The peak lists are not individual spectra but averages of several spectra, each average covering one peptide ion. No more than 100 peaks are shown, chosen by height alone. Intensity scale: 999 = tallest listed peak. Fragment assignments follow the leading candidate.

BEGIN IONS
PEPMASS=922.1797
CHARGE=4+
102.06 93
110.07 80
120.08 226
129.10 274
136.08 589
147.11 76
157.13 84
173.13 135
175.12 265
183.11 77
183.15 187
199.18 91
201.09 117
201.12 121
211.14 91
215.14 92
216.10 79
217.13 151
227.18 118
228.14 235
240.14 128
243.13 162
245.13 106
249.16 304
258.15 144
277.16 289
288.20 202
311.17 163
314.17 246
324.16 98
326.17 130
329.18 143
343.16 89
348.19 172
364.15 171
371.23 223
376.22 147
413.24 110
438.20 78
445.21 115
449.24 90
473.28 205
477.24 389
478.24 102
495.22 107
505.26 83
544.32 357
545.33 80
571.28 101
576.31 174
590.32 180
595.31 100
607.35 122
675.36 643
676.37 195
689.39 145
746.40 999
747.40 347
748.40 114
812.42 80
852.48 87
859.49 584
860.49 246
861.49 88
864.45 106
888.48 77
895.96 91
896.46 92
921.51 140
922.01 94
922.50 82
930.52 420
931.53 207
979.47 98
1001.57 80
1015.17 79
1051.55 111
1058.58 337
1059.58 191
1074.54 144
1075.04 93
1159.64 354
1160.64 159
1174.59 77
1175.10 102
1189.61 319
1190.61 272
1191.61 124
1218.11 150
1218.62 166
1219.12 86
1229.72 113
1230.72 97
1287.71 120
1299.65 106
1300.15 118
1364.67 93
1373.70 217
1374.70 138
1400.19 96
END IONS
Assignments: 175.12: y1, 288.20: y2, 277.16: b2, 348.19: b3, 477.24: b4, 590.32: b5, 689.39: b6, 249.16: a2, 449.24: a4, 314.17: internal AEL, 324.16: internal PPE, 364.15: internal YAE, 413.24: internal AELV, 102.06: imm. E, 110.07: imm. H, 120.08: imm. F, 136.08: imm. Y, 478.24: b4 isotope
Interpretation: IYAELVGFGMSSDAYHMTSPPEN(deam)GAGAALAMAN(deam)ALR
ID confidence: about even

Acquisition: The sample under study is from Escherichia coli. The peptide ions were fragmented by HCD.